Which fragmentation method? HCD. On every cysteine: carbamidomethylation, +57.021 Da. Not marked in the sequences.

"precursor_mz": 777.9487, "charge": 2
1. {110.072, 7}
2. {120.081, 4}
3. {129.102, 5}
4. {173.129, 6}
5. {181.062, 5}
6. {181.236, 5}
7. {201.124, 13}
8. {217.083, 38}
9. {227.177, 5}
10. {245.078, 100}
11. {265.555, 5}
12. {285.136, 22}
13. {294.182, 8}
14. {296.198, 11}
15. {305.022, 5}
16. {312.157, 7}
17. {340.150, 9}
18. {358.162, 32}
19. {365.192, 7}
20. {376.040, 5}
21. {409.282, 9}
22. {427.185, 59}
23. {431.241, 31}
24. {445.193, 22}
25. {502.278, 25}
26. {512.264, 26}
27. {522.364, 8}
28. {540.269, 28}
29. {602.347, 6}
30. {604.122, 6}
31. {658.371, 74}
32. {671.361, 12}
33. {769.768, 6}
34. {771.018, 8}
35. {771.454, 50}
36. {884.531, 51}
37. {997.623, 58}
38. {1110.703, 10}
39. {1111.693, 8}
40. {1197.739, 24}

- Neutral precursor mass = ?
  First m/z − 1.00728, then × 2: 1553.883 Da.

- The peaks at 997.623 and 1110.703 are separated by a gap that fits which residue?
  That is a gap of 113.080, so it matches leucine or isoleucine (L/I) (residue mass 113.084).

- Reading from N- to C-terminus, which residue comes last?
  Lysine, symbol K.

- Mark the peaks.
  y2 +FK 294.18
y3 +H 431.24
y4 +A 502.28
y6 +GV 658.37
y7 +L 771.45
y8 +L 884.53
y9 +L 997.62
y10 +I 1110.70
y11 +S 1197.74
b2 +DE 245.08
b3 +I 358.16
b4 +S 445.19
b6 +IL 671.36
y1-H2O 129.10
b3-H2O 340.15
b4-H2O 427.19
b5-H2O 540.27
a2 217.08
internal IS-CO 173.13
internal IS 201.12
internal IL 227.18
internal HF 285.14
internal GVAH 365.19
imm(H) 110.07
imm(F) 120.08

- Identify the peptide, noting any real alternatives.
  - DEISILLLGVAHFK	0.99

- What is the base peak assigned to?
  Peak at m/z 245.078, assigned b2: the first 2 residues (DE), charge 1+.

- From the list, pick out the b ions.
  b2, b3, b4 and b6.

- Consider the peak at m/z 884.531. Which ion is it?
  At m/z 884.531: y8, corresponding to the last 8 residues (LLGVAHFK), charge 1+.